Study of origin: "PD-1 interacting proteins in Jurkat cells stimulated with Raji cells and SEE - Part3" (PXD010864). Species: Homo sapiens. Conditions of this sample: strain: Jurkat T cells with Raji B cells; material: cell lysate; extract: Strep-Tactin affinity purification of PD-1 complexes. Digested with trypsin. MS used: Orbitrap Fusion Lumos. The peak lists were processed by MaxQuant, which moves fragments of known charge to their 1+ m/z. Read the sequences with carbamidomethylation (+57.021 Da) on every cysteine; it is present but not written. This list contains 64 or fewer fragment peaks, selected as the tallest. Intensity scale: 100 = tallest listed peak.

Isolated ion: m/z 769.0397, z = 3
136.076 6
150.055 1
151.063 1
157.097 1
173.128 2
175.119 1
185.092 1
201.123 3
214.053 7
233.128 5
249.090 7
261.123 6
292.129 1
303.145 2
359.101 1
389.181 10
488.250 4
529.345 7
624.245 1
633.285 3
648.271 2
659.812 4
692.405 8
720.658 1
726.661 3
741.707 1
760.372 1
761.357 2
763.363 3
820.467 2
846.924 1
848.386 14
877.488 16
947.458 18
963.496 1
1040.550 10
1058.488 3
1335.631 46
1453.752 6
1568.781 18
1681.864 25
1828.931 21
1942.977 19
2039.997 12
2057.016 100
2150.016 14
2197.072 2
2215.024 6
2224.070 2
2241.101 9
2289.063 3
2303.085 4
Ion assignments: 136.076 [Y immonium]; 175.119 [y1]; 185.092 [b2-64]; 249.090 [b2]; 292.129 [int. QY]; 529.345 [y5]; 624.245 [b5]; 633.285 [b10^2]; 692.405 [y6]; 763.363 [precursor-17^3]; 820.467 [y7]; 877.488 [y8]; 1040.550 [y9]; 1453.752 [y12]; 1568.781 [y13]; 1681.864 [y14]; 1828.931 [y15]; 1942.977 [y16]; 2039.997 [y17-17]; 2057.016 [y17]
Ranking:
1. TM[Oxidation]NNFLDREQYGQYALAVR: high, 99%
PTMs: oxidation on M2 | Elemental formula: C100H153N29O32S | Mass error: +0.7 ppm | Backbone bonds with an ion: 12 of 18 | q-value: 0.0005 | Organism: Homo sapiens | Measured neutral mass: 2304.097 Da | Stretches of unproven order: T1-M2, R8-Q10, A15-V18